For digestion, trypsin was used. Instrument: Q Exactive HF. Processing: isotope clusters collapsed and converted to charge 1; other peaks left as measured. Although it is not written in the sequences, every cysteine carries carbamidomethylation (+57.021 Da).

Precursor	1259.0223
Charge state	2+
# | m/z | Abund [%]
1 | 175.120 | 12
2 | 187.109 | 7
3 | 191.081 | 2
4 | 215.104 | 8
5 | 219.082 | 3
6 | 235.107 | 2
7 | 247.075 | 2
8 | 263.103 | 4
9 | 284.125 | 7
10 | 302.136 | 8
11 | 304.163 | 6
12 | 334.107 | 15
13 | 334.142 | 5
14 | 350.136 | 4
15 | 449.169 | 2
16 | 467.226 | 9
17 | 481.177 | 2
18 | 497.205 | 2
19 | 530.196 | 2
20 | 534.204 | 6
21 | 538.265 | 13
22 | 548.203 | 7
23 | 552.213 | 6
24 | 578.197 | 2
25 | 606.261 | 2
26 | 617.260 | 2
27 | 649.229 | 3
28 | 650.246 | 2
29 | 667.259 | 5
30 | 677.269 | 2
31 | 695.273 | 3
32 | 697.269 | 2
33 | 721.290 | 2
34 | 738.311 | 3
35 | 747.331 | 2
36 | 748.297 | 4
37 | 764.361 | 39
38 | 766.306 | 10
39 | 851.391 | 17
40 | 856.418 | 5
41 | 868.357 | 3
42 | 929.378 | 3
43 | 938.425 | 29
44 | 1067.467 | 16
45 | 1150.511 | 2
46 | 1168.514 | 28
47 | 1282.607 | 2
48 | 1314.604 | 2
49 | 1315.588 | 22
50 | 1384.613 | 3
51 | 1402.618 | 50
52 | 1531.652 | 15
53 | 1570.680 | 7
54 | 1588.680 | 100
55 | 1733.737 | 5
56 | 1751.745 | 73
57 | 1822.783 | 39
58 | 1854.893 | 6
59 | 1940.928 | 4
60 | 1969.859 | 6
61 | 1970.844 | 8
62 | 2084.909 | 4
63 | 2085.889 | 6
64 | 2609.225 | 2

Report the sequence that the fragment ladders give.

Precursor (2+) at m/z 1259.0223: neutral mass 2516.030 Da.

With water plus a proton (19.018) as the starting point, the y ladder from the C-terminus reads:
y1 175.120: +156.102 = R
y2 304.163: +129.043 = E
y3 467.226: +163.063 = Y
y4 538.265: +71.039 = A
y6 764.361: +226.096 = a gap that could be E + P
y7 851.391: +87.030 = S
y8 938.425: +87.034 = S
y9 1067.467: +129.042 = E
y10 1168.514: +101.047 = T
y11 1315.588: +147.074 = F
y12 1402.618: +87.030 = S
y13 1531.652: +129.034 = E
y14 1588.680: +57.028 = G
y15 1751.745: +163.065 = Y
y16 1822.783: +71.038 = A
y17 1969.859: +147.076 = F
From the last y ion up to MH+: 547.18 = residues not identified by this step

Series: b; read from: N-terminus; start: a proton (1.007):
b2 215.104: +214.097 = a gap that could be D + V
b3 302.136: +87.032 = S
b5 548.203: +246.067 = a gap that could be D + M
b6 695.273: +147.070 = F
b7 766.306: +71.033 = A
b8 929.378: +163.072 = Y

Sequence with mass gaps: [214.097]S[246.067]FAYGESFTESS[226.096]AYER.

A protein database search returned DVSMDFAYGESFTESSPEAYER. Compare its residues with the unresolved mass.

The gap of 214.097 is DV, calculated 214.095.
The gap of 246.067 is MD, calculated 246.067.
The gap of 226.096 is PE, calculated 226.095.
Its calculated mass is 2516.033 Da, and the precursor gives 2516.030.

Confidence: 0.99
Identified fragments: 175.120 [y1] | 187.109 [a2] | 215.104 [b2] | 219.082 [int. SM] | 235.107 [int. AY] | 247.075 [int. MD] | 263.103 [int. DF] | 284.125 [b3-H2O] | 302.136 [b3] | 304.163 [y2] | 334.107 [int. SMD] | 334.142 [int. DFA] | 350.136 [int. YGE] | 467.226 [y3] | 481.177 [int. SMDF] | 497.205 [int. DFAY] | 530.196 [b5-H2O] | 538.265 [y4] | 548.203 [b5] | 677.269 [b6-H2O] | 695.273 [b6] | 738.311 [a7] | 747.331 [y6-NH3] | 748.297 [b7-H2O] | 764.361 [y6] | 766.306 [b7] | 851.391 [y7] | 929.378 [b8] | 938.425 [y8] | 1067.467 [y9] | 1150.511 [y10-H2O] | 1168.514 [y10] | 1315.588 [y11] | 1384.613 [y12-H2O] | 1402.618 [y12] | 1531.652 [y13] | 1570.680 [y14-H2O] | 1588.680 [y14] | 1733.737 [y15-H2O] | 1751.745 [y15] | 1822.783 [y16] | 1969.859 [y17]